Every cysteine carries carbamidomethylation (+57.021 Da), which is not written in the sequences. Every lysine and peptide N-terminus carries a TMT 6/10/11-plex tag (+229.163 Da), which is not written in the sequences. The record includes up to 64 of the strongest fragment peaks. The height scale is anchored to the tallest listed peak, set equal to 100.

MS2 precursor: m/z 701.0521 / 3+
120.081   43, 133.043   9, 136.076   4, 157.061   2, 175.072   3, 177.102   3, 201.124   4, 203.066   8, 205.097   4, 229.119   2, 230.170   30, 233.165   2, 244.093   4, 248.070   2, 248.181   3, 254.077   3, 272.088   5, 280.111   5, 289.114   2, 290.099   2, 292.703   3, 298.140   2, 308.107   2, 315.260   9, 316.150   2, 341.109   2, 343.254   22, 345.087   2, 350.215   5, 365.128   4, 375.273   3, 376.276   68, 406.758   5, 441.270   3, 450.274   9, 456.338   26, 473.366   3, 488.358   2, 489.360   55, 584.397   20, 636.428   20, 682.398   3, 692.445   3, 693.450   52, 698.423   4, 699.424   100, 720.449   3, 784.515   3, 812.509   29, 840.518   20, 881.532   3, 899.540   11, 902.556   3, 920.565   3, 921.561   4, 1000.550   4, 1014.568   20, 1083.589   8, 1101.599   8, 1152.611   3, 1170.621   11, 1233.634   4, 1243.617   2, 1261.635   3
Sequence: IIQDLSDSCFGFLK
Posterior probability: 99%
Modifications: only the fixed ones
Formula: C90[13C]8H155N19[15N]2O27S
Calculated mass: 2100.1331 Da
Precursor error: +0.6 ppm
Bond coverage: 13 of 13
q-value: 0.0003
Source protein: Conserved oligomeric Golgi complex subunit 2 (COG2, Q14746)
Protein positions: 571-584
Observed mass: 2100.134 Da
Assigned peaks: b4 (699.424) | y1 (376.276) | y2 (489.360) | y4 (693.450) | imm F (120.081) | tag ion (230.170) | b5 (812.509) | b2 (456.338) | b1 (343.254) | b3 (584.397) | y3 (636.428) | y5 (840.518) | b7 (1014.568) | b6 (899.540) | a1 (315.260) | imm C(cam) (133.043) | b8 (1101.599) | b8-H2O (1083.589) | int SD (203.066) | int SDS-H2O (272.088) | int CF-CO (280.111) | int FG (205.097) | y6 (1000.550) | int CFG (365.128) | int QD (244.093) | a9 (1233.634) | int LS (201.124) | int FG-CO (177.102) | b9 (1261.635) | a5 (784.515) | b6-H2O (881.532) | int SD-CO (175.072) | b4-NH3 (682.398) | int CF (308.107) | int DLS (316.150) | int SDS (290.099) | int SC (248.070) | int DL (229.119) | int DLS-H2O (298.140) | b9-H2O (1243.617)

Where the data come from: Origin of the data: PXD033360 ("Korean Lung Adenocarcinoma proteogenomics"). Source species: Homo sapiens. Sample conditions: material: lung tissue; clinical group: never-smoker lung adenocarcinoma without EGFR or ALK alteration; extract: tryptic peptides, high-pH reversed-phase fraction, global proteome; fraction: 10. The protease here was trypsin. Recorded with HCD fragmentation (instrument: Q Exactive).